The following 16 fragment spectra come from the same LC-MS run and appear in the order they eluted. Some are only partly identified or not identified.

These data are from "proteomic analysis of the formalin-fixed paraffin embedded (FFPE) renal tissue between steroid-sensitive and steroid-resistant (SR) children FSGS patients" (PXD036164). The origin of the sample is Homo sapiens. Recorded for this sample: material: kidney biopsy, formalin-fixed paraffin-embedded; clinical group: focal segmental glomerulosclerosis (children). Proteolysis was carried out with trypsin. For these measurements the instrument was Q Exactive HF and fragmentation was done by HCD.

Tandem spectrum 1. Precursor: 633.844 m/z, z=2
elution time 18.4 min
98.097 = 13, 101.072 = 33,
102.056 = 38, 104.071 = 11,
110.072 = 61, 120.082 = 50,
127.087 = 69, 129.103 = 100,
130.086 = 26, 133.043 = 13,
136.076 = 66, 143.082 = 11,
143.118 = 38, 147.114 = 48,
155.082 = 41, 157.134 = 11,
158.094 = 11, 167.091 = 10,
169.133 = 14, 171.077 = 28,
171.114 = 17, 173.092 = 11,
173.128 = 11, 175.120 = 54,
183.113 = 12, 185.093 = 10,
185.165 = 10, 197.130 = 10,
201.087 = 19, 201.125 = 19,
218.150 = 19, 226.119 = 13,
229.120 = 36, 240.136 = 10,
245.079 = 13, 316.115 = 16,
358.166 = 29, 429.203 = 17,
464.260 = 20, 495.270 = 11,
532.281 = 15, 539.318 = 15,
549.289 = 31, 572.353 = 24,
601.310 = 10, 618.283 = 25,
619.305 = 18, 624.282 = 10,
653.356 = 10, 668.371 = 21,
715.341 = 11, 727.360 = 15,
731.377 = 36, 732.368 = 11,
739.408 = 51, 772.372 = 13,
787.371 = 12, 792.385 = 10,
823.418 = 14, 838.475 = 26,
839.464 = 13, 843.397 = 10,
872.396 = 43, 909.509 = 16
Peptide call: LDEAVAE(+14.02)AHLGK
P(correct): 0.35
Alternative assignments: none
Annotation: y1 147.114 | y6 668.371 | y7 739.408 | y8 838.475 | y9 909.509 | b2 229.120 | b3 358.166 | b4 429.203 | b10^2 532.281 | y1-H2O 129.103 | y1-NH3 130.086 | a2 201.125 | internal DEA 316.115 | immonium E 102.056 | immonium H 110.072

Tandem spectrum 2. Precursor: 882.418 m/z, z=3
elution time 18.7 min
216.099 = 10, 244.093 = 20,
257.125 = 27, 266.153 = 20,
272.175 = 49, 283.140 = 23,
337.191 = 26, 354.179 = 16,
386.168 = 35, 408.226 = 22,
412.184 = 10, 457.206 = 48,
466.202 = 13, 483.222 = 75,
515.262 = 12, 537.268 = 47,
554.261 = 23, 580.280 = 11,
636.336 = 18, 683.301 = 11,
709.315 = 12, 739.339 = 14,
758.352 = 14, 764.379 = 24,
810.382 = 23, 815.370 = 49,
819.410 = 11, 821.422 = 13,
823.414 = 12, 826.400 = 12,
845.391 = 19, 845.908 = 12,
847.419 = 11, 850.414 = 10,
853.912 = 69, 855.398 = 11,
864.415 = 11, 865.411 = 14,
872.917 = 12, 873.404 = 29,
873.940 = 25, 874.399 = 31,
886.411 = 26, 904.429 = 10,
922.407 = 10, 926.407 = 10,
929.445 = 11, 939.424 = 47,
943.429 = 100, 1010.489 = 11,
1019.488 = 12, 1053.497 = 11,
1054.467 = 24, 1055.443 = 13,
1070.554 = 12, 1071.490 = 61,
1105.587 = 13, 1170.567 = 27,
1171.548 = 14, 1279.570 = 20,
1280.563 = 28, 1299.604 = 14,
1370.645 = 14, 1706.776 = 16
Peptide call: (+57.02)-AQEAPGQAEPPAAAEVQGAGNENEPR
P(correct): 0.75
Alternative assignments: none
Annotation: y2 272.175 | y4 515.262 | y6 758.352 | y7 815.370 | y8 886.411 | y9 943.429 | y10 1071.490 | y11 1170.567 | y12 1299.604 | y13 1370.645 | y17^2 853.912 | b2 257.125 | b3 386.168 | b4 457.206 | b5 554.261 | b7 739.339 | b8 810.382 | b9 939.424 | y9-NH3 926.407 | y10-H2O 1053.497 | y10-NH3 1054.467 | y17-NH3^2 845.391 | b9-NH3 922.407 | internal NE-CO 216.099 | internal NE 244.093 | internal PPA 266.153 | internal PGQ 283.140 | internal PPAA 337.191 | internal APGQ 354.179 | internal PPAAA 408.226 | internal PGQAE 483.222 | internal PPAAAE 537.268 | internal PGQAEP 580.280

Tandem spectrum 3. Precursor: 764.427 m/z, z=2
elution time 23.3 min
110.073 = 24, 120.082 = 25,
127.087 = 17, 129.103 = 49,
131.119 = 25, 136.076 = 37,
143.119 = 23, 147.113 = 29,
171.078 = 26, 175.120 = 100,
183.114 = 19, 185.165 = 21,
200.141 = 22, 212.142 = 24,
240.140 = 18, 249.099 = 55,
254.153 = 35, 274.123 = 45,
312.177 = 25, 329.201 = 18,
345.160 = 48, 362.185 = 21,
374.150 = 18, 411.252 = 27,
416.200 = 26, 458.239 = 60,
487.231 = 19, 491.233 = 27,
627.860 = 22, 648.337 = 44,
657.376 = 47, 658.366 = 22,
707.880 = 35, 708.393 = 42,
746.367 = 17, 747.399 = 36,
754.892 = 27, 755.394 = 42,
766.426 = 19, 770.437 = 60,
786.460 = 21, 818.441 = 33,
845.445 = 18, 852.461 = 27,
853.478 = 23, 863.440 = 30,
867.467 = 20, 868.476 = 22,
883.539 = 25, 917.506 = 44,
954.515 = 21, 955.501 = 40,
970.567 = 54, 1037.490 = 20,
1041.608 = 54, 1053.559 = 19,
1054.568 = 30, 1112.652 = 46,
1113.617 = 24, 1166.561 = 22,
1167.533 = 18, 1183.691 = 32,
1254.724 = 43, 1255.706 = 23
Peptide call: LC(+57.02)AAAASILGK(+14.02)PADR
P(correct): 0.85
Alternative assignments: none
Explained intensity: 34%; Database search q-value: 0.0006; Stretches of unproven order: G10-K11, P12-D14
Annotation: y1 175.120 | y4 458.239 | y6 657.376 | y8 883.539 | y9 970.567 | y10 1041.608 | y11 1112.652 | y12 1183.691 | y13 1254.724 | y13^2 627.860 | y14^2 707.880 | b2 274.123 | b3 345.160 | b4 416.200 | b5 487.231 | internal C(+57.02)AAA 374.150

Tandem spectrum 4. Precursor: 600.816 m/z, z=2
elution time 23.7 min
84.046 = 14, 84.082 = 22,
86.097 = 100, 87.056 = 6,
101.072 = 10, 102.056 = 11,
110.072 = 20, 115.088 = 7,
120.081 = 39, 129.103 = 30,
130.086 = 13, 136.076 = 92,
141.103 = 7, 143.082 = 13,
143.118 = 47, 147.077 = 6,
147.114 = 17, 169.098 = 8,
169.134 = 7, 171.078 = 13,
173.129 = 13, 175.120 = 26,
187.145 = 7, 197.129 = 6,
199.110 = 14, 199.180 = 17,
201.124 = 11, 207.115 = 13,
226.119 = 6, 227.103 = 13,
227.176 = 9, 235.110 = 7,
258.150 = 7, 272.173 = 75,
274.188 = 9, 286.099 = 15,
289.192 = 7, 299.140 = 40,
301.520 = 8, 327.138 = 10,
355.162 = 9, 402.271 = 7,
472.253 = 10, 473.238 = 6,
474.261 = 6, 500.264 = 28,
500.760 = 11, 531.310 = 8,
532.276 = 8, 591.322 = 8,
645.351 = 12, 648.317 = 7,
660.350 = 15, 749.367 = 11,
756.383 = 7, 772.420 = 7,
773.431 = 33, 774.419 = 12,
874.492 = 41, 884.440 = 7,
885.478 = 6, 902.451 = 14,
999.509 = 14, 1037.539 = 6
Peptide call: unassigned

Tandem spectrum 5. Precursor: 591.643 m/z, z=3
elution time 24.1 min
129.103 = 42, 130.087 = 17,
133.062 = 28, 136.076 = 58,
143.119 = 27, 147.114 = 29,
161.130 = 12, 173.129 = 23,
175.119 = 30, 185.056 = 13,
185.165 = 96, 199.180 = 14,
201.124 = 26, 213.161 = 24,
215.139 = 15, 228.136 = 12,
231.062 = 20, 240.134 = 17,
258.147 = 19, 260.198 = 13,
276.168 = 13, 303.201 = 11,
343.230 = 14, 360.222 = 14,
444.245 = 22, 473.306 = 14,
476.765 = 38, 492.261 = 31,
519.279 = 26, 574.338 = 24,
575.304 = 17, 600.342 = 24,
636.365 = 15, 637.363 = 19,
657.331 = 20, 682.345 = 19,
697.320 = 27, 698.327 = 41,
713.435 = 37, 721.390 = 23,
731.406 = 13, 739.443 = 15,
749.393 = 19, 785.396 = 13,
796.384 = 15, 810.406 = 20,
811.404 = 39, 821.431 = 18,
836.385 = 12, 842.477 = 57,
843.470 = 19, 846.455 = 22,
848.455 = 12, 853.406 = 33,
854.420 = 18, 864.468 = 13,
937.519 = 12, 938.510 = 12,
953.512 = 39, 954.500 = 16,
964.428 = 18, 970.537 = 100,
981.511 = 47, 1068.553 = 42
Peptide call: KFNALFAQGNYSEAAK(+14.02)
P(correct): 0.50
Alternative assignments: KFNALFAQGNYSE(+14.02)AAK (prob. 0.20)
Annotation (best match): y1 161.130 | y3 303.201 | y5 519.279 | y6 682.345 | y7 796.384 | y8 853.406 | b2 276.168 | b5 574.338 | b6 721.390 | y1-H2O 143.119 | y2-NH3 215.139 | y8-NH3 836.385 | y9-NH3 964.428 | immonium Y 136.076

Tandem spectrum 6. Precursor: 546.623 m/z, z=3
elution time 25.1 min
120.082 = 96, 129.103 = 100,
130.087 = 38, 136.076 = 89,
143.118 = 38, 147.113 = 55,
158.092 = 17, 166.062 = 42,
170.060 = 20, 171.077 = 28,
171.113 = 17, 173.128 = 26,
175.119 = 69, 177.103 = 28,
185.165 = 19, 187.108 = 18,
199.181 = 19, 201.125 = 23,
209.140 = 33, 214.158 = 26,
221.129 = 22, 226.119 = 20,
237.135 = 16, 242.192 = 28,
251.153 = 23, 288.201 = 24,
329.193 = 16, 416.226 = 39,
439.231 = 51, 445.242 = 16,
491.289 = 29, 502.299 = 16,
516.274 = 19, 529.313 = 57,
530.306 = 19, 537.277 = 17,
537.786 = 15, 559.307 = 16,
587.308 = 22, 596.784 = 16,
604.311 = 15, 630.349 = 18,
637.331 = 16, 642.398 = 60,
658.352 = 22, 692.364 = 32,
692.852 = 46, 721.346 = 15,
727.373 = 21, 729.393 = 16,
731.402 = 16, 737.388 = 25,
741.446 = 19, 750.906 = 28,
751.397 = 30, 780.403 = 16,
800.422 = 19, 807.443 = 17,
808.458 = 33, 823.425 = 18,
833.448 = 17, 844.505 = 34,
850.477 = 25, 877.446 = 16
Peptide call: HVQLSHEFE(+57.02)SLVR
P(correct): 0.20
Alternative assignments: HVQLSH(+57.02)EFESLVR (prob. 0.05)
Annotation (best match): y1 175.119 | y6 807.443 | y8^2 537.277 | y10^2 637.331 | y12^2 750.906 | b2 237.135 | y1-NH3 158.092 | y11-H2O^2 692.364 | y11-NH3^2 692.852 | a2 209.140 | immonium F 120.082

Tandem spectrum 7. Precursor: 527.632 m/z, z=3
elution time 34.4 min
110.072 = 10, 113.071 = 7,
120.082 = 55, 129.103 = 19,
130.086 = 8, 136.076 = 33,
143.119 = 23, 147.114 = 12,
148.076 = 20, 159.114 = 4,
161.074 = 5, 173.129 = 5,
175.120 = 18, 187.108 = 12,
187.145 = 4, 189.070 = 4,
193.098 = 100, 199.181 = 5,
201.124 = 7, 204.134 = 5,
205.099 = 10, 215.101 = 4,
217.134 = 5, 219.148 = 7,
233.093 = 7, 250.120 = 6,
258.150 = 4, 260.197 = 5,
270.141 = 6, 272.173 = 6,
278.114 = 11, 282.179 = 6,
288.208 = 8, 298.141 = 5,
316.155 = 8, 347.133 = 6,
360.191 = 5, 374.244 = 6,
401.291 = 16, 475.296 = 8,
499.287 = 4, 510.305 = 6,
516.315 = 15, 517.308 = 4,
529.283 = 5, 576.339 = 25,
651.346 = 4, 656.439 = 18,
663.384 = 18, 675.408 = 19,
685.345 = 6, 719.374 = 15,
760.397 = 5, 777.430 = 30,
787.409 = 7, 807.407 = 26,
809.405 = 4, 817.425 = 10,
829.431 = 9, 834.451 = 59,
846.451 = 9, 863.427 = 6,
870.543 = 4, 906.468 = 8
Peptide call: FK(+14.02)GPFTDVVTTNLK
P(correct): 0.65
Alternative assignments: FKGPFTD(+14.02)VVTTNLK (prob. 0.20)
Source protein: Vesicle-associated membrane protein-associated protein A (VAPA, Q9P0L0)
Annotation (best match): y1 147.114 | y2 260.197 | y3 374.244 | y4 475.296 | y5 576.339 | y6 675.408 | b7 807.407 | b8 906.468 | y1-H2O 129.103 | y1-NH3 130.086 | b2-H2O 272.173 | internal TDV-H2O 298.141 | internal TDV 316.155 | immonium F 120.082

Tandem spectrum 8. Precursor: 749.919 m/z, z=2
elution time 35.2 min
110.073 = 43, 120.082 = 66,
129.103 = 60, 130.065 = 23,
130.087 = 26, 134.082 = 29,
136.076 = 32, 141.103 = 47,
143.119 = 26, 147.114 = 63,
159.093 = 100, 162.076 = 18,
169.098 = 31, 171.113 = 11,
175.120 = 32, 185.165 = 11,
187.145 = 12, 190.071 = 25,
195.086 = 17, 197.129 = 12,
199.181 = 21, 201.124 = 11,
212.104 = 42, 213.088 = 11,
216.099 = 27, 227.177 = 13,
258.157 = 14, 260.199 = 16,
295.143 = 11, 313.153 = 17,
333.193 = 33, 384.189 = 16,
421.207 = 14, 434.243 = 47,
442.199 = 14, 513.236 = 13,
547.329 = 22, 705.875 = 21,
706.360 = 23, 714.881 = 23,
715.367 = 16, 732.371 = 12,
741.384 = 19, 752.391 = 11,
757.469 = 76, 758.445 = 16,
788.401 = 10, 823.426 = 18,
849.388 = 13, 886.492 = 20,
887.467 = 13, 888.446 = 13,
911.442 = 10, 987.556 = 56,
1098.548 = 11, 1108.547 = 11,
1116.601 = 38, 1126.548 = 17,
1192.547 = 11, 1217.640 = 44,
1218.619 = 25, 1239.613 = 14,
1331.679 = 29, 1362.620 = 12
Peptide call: no peptide assigned

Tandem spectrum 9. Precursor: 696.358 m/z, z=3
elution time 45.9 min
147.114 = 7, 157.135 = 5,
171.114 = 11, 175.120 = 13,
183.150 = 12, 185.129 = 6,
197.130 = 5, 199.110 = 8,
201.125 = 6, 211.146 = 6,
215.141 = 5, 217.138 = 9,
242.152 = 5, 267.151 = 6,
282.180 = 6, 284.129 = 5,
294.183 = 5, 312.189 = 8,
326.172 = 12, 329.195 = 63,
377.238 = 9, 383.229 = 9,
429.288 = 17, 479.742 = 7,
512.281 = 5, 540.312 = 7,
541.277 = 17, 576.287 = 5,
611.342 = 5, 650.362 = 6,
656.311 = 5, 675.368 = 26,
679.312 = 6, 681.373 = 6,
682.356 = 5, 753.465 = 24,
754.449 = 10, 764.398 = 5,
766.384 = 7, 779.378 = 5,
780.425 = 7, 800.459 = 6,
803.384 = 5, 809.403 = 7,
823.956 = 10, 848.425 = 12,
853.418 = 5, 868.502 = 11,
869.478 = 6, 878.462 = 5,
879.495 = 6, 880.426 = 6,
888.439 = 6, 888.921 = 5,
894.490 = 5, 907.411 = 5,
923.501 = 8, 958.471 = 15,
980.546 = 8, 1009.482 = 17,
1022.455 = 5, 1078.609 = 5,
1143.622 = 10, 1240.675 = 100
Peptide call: TPLAVELEVLDGH(+57.02)DPDPGR
P(correct): 0.70
Alternative assignments: none
Annotation: y1 175.120 | y3 329.195 | y5 541.277 | y6 656.311 | y8 907.411 | y9 1022.455 | y14^2 803.384 | y16^2 888.439 | b2 199.110 | b3 312.189 | b4 383.229 | b6 611.342 | b3-H2O 294.183 | a2 171.114

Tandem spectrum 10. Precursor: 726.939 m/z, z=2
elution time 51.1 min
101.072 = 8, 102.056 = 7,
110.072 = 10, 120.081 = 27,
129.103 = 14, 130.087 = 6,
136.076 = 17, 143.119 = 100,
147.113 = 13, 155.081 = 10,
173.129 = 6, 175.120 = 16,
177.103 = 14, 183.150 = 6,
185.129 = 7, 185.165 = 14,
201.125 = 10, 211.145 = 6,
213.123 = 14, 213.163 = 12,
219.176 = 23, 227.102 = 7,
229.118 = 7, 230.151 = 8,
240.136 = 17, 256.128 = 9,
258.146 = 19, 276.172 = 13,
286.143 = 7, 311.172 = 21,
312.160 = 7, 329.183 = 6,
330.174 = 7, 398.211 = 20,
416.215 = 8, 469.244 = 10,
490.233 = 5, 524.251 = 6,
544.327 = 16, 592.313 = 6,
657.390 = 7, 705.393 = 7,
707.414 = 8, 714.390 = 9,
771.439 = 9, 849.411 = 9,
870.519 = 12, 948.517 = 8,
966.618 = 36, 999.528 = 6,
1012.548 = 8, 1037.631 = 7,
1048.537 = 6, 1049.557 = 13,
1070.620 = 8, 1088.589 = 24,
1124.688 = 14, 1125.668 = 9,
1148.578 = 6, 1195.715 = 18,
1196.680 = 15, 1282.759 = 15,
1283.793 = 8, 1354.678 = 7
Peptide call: (+57.02)-LSASAPLVIHFLK
P(correct): 0.80
Alternative assignments: none
Annotation: y1 147.113 | y4 544.327 | y8 966.618 | y10 1124.688 | y11 1195.715 | y12 1282.759 | b2 258.146 | b3 329.183 | b4 416.215 | y1-H2O 129.103 | y1-NH3 130.087 | b2-H2O 240.136 | b3-H2O 311.172 | b5-H2O 469.244 | a1 143.119 | a2 230.151 | internal PL-CO 183.150 | internal LV-CO 185.165 | internal PL 211.145 | internal LV 213.163 | internal SAP 256.128 | immonium H 110.072 | immonium F 120.081

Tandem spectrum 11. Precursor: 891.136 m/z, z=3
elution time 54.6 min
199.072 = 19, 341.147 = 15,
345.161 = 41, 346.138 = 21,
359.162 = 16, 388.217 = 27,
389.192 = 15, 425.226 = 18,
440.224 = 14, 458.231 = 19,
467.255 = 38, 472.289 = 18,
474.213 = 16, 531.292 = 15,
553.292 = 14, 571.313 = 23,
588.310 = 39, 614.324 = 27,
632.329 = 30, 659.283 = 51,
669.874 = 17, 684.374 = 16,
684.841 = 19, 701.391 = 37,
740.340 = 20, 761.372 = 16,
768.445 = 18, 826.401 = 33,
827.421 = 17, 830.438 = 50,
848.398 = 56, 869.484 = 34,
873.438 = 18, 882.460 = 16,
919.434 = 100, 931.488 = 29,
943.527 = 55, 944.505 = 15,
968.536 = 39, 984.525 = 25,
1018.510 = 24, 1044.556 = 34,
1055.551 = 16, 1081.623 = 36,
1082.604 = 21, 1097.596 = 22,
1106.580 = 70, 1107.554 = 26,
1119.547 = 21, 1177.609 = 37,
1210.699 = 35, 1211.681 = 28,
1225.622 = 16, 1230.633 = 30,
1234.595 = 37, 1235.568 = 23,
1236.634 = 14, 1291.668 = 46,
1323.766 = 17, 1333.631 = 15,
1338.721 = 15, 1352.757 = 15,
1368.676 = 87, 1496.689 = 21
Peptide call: no confident match

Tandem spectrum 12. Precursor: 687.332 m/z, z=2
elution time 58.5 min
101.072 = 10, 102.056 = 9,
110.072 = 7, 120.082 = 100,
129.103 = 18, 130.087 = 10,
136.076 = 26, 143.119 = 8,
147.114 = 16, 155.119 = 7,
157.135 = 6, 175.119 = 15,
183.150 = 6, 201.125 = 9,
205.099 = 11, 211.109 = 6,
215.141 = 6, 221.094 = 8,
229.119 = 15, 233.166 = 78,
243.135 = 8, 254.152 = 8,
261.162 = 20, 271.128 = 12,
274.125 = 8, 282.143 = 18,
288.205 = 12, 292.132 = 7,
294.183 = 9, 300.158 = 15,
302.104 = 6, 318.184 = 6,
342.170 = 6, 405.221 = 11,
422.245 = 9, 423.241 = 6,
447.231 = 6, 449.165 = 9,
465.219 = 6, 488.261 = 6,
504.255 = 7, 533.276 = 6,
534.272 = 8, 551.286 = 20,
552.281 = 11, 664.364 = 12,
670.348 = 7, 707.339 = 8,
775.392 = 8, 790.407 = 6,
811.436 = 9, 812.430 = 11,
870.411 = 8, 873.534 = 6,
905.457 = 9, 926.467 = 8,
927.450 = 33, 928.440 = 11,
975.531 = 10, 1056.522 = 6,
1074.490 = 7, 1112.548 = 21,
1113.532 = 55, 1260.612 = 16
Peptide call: (+27.99)-ISAFGYLEC(+57.02)SAK
P(correct): 0.85
Alternative assignments: none
Explained intensity: 33%; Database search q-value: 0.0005; Source protein: Rho-related GTP-binding protein RhoC (RHOC, P08134); Stretches of unproven order: I1-S2, L7-E8, C9-A11
Annotation: y1 147.114 | y4 465.219 | y6 707.339 | y7 870.411 | y9 1074.490 | b2 229.119 | b3 300.158 | b4 447.231 | b5 504.255 | y1-H2O 129.103 | y1-NH3 130.087 | b2-H2O 211.109 | b3-H2O 282.143 | a2 201.125 | immonium E 102.056 | immonium F 120.082 | immonium Y 136.076

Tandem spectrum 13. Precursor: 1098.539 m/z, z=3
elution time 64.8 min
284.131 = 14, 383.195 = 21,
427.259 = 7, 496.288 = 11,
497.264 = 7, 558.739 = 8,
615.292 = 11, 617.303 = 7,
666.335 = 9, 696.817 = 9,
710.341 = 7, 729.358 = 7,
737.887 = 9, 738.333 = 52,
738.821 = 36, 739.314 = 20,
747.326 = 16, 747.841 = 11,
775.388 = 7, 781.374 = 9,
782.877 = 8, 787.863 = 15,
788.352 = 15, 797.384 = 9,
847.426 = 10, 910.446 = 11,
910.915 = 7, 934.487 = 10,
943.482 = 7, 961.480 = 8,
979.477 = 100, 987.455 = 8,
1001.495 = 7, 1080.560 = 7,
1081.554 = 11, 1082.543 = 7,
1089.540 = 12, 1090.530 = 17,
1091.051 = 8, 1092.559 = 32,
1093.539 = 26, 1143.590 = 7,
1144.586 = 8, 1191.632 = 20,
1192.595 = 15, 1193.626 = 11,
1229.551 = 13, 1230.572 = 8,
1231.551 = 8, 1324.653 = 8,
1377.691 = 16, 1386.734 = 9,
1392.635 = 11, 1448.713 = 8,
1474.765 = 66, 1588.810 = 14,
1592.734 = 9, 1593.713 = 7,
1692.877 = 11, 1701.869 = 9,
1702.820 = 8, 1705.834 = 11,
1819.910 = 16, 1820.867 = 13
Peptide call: PSSSVM(+15.99)NMHEIYTVLNPGEVLPTAFEASEK
P(correct): 0.55
Alternative assignments: PSSSVMNM(+15.99)HEIYTVLNPGEVLPTAFEASEK (prob. 0.25); P(+15.99)SSSVMNMHEIYTVLNPGEVLPTAFEASEK (prob. 0.10)
Source protein: Tubulointerstitial nephritis antigen-like (TINAGL1, Q9GZM7)
Annotation (best match): y6 710.341 | y7 781.374 | y9 979.477 | y10 1092.559 | y11 1191.632 | y13 1377.691 | y14 1474.765 | y14^2 737.887 | y15 1588.810 | y16 1701.869 | b11 1229.551 | b13^2 747.326 | b14 1592.734 | b18^2 987.455 | y9-H2O 961.480 | y14-NH3^2 729.358 | y20-H2O^2 1080.560 | b13-H2O^2 738.333 | b13-NH3^2 738.821 | b14-H2O^2 787.863 | b14-NH3^2 788.352 | internal PGEV 383.195

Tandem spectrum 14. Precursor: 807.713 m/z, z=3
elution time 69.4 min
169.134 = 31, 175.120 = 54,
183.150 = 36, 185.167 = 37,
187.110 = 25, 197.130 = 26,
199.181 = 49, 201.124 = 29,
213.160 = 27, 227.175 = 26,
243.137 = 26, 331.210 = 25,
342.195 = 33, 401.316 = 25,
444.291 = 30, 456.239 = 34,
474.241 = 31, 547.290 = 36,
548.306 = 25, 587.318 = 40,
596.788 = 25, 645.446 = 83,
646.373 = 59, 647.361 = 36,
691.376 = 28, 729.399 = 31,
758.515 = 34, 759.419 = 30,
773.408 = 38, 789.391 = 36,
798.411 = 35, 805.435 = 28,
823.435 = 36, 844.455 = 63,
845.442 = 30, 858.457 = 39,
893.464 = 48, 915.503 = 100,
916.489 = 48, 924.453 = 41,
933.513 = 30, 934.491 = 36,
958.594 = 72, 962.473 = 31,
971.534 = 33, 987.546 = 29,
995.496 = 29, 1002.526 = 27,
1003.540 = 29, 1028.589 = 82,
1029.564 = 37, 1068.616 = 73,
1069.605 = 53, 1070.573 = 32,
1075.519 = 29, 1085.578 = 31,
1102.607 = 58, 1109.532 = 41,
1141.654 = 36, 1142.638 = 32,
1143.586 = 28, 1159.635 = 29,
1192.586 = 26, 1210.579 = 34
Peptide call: DC(+57.02)PVSSYNEWDPLE(+57.02)EVIVGR
P(correct): 0.20
Alternative assignments: DC(+57.02)PVSSYNEWDPLEE(+57.02)VIVGR (prob. 0.20)
Annotation (best match): y1 175.120 | y3 331.210 | y4 444.291 | y7 858.457 | y8 971.534 | y9 1068.616

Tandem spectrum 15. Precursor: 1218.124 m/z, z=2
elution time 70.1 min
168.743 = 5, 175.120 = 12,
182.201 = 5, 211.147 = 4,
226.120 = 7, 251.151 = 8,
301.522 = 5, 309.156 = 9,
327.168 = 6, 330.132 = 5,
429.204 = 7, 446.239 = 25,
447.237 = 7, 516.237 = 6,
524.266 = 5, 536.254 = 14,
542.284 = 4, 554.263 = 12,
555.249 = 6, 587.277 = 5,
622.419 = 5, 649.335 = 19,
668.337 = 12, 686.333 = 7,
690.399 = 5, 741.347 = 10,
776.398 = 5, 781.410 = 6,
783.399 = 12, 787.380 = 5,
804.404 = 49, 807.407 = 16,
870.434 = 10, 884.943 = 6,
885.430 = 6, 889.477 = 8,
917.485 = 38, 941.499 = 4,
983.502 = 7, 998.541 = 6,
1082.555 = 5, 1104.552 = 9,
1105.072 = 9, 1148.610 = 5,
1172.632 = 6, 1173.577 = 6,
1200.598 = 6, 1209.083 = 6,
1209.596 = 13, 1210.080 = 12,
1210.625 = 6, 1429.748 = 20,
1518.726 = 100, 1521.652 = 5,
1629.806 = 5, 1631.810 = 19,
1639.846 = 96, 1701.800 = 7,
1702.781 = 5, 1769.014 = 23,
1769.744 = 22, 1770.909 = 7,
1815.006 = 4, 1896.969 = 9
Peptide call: (+27.99)-QAPQTIHLPSGEILDVFDAAER
P(correct): 0.40
Alternative assignments: none
Annotation: y1 175.120 | y4 446.239 | y7 807.407 | y10 1148.610 | y14 1518.726 | y15 1631.810 | y16^2 884.943 | y17^2 941.499 | y20^2 1104.552 | b5 554.263 | b7 804.404 | b8 917.485 | y4-NH3 429.204 | y18-NH3^2 983.502 | b5-H2O 536.254 | b6-H2O 649.335 | b7-NH3 787.380 | parent-NH3^2 1209.596 | internal LP 211.147 | internal PQ 226.120 | internal IH 251.151 | internal PQT-H2O 309.156 | internal PQT 327.168 | internal PQTIHL 690.399

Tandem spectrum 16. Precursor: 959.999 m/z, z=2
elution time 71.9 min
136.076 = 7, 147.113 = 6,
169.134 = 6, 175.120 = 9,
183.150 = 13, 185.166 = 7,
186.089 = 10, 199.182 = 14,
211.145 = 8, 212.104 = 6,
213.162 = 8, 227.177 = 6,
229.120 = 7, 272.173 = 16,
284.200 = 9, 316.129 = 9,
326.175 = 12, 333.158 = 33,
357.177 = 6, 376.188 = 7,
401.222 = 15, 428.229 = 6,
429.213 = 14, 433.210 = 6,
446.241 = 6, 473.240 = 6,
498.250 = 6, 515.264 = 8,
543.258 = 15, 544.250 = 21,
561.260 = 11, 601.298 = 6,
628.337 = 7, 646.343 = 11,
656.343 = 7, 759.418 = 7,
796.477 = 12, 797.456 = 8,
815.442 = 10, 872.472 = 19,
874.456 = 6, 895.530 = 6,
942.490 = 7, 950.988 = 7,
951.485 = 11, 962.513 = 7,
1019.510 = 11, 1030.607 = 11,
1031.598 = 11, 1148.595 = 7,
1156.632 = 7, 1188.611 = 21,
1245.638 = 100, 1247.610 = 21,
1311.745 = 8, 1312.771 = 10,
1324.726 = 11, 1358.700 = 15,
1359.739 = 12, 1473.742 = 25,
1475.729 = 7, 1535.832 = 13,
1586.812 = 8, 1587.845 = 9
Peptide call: QGFIDLPE(+57.02)FPFGLEPR
P(correct): 0.70
Alternative assignments: none
Annotation: y1 175.120 | y2 272.173 | y7 815.442 | y8 962.513 | y9 1148.595 | y10 1245.638 | y11 1358.700 | y12 1473.742 | y13 1586.812 | b2 186.089 | b3 333.158 | b4 446.241 | b5 561.260 | y8-NH3^2 473.240 | b3-NH3 316.129 | b4-H2O 428.229 | b4-NH3 429.213 | b5-H2O 543.258 | b5-NH3 544.250 | b6-H2O 656.343 | parent-H2O^2 950.988 | parent-NH3^2 951.485 | internal LP-CO 183.150 | internal LP 211.145 | internal ID 229.120 | internal DLP 326.175 | internal FID 376.188 | internal GFID 433.210